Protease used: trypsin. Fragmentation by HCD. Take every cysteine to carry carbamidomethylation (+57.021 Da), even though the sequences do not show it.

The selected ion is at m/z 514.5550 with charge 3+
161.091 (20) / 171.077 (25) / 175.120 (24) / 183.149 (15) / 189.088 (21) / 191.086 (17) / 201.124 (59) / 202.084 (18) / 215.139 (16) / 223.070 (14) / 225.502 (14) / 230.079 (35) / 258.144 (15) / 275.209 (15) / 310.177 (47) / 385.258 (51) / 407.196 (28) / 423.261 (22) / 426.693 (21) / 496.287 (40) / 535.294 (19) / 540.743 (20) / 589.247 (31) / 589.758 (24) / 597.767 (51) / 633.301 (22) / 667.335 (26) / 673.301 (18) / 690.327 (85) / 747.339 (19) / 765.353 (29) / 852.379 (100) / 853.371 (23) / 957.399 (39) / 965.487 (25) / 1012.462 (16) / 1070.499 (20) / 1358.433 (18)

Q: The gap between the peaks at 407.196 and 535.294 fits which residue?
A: Here the gap is 128.098, a match for lysine (K) with its residue mass of 128.095.

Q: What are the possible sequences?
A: ESMNDLSDDKMEK
Probability: 0.99

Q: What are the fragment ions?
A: 407.20: y3 | 535.29: y4 | 765.35: y6 | 852.38: y7 | 426.69: y7 2+ | 540.74: y9 2+ | 597.77: y10 2+ | 258.14: y2-H2O | 633.30: y5-NH3 | 747.34: y6-H2O | 589.25: y10-NH3 2+ | 189.09: a2

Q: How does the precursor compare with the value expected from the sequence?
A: The theoretical value, m/z 514.5535, yields a relative error of +3.0 ppm.

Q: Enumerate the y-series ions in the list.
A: y3, y4, y6, y7, y9 and y10.

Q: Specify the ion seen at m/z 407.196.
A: Peak m/z 407.196 -> y3: the last 3 residues (MEK), charge 1+.

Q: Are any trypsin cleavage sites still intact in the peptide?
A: Missed cleavage count: 1; located after K10.